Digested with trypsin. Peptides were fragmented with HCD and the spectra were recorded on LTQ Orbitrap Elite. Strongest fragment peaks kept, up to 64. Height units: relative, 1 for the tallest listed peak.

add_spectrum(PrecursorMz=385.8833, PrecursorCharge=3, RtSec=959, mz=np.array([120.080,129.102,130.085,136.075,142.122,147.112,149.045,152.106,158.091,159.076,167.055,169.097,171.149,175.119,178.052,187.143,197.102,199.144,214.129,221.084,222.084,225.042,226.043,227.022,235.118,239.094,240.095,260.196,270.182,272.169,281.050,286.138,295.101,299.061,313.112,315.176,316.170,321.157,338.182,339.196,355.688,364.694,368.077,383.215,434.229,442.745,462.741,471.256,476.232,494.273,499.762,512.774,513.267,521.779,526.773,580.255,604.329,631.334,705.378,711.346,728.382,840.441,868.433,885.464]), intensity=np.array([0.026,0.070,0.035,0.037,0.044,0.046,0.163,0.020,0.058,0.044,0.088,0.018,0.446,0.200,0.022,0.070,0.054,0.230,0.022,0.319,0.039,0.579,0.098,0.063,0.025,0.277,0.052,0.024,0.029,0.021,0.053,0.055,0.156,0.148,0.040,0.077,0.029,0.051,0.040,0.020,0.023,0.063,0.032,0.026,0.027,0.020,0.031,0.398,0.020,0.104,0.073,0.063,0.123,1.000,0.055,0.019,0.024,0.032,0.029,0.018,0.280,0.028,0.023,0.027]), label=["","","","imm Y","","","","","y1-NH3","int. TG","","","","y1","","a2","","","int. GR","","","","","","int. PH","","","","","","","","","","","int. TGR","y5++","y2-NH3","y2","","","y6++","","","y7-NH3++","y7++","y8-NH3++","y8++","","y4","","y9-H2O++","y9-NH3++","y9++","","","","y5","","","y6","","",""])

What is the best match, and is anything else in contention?
1. LTGRPHGVYR (prob. 99%)

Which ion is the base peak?
You are looking at y9++ at m/z 521.779, which corresponds to the last 9 residues (TGRPHGVYR), charge 2+.

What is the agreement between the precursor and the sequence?
The error is -2.4 ppm relative to the theoretical m/z of 385.8842.